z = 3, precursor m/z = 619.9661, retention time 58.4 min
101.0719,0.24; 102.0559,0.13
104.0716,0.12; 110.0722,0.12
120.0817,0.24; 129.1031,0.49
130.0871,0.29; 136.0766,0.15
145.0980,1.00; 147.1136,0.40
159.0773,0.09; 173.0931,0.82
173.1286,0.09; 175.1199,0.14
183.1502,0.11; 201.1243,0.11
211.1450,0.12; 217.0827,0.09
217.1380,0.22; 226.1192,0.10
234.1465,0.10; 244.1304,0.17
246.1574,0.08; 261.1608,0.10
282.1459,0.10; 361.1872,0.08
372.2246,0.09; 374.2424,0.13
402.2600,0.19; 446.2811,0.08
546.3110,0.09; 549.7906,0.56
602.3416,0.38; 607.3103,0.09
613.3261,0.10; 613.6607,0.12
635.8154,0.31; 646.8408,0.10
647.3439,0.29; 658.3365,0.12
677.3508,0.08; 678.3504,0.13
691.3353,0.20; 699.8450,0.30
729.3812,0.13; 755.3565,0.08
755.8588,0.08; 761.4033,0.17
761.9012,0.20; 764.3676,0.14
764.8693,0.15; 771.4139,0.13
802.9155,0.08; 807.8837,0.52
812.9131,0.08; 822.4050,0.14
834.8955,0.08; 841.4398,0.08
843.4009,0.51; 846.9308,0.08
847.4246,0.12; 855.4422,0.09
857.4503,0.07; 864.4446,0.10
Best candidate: TAASEQGDFYITGDRAR
Probability: 0.99
Close rivals: -
Modifications: none
Formula: C78H120N24O29
Calculated monoisotopic mass: 1856.8653 Da
Explained intensity: 55%
Bonds covered: 10 of 16
Protein match: Acyl-coenzyme A synthetase ACSM5, mitochondrial (ACSM5, Q6NUN0)
Organism: Homo sapiens
Stretches of unproven order: T1-A2, F9-D14
Labelled peaks: 101.0719 -> immonium Q, 102.0559 -> immonium E, 120.0817 -> immonium F, 136.0766 -> immonium Y, 145.0980 -> a2, 159.0773 -> internal AS, 173.0931 -> b2, 175.1199 -> y1, 217.0827 -> internal SE, 226.1192 -> b3-H2O, 244.1304 -> b3, 246.1574 -> y2, 402.2600 -> y3, 549.7906 -> y9++, 607.3103 -> y10++, 635.8154 -> y11++, 658.3365 -> y6-NH3, 691.3353 -> y12-NH3++, 699.8450 -> y12++, 755.3565 -> y13-H2O++, 755.8588 -> y13-NH3++, 764.3676 -> y13++, 764.8693 -> y13++ isotope, 771.4139 -> y7-NH3, 807.8837 -> y14++, 834.8955 -> y15-NH3++, 843.4009 -> y15++

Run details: This sample is of Homo sapiens origin. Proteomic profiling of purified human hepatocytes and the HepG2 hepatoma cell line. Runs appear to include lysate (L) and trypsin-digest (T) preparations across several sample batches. Conditions of this sample: method: Q Exactive, LC-MS/MS. Enzyme used for proteolysis: trypsin. Frag. method: HCD.